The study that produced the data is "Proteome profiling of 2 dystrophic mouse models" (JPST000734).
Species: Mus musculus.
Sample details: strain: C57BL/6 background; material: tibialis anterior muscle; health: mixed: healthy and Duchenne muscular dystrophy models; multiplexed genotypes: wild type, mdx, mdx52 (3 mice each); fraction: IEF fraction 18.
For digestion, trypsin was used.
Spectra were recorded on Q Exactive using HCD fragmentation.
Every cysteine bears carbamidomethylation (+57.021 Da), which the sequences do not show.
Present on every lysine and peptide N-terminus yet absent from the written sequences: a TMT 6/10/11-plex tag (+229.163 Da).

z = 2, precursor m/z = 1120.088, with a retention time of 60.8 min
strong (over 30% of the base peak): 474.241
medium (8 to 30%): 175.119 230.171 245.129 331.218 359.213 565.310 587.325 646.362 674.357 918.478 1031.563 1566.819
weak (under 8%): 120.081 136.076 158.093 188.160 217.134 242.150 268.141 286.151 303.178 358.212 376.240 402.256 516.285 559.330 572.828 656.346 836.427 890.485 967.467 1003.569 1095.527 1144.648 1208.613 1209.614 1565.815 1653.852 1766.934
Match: EDLSPFIIQMAAEYVQR
Posterior probability: 99%
Chemical formula: C98[13C]4H160N23[15N]O30S; Calculated monoisotopic mass: 2238.1557 Da; Explained intensity: 93%; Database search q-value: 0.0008; Source protein: Nidogen-1 (Nid1, P10493); Organism: Mus musculus
Fragment ions:
m/z 120.08: immonium F
m/z 136.08: immonium Y
m/z 158.09: y1-NH3
m/z 175.12: y1
m/z 217.13: int(PF-CO)
m/z 230.17: cleaved tag
m/z 242.15: int(IQ)
m/z 245.13: int(PF)
m/z 286.15: y2-NH3
m/z 303.18: y2
m/z 331.22: a1
m/z 358.21: int(PFI)
m/z 359.21: b1
m/z 474.24: b2
m/z 559.33: a3
m/z 565.31: y4
m/z 587.33: b3
m/z 646.36: a4
m/z 656.35: b4-H2O
m/z 674.36: b4
m/z 836.43: y7
m/z 890.49: a6
m/z 918.48: b6
m/z 967.47: y8
m/z 1003.57: a7
m/z 1031.56: b7
m/z 1095.53: y9
m/z 1144.65: b8
m/z 1208.61: y10
m/z 1209.61: y10 isotope
m/z 1565.82: y13
m/z 1566.82: y13 isotope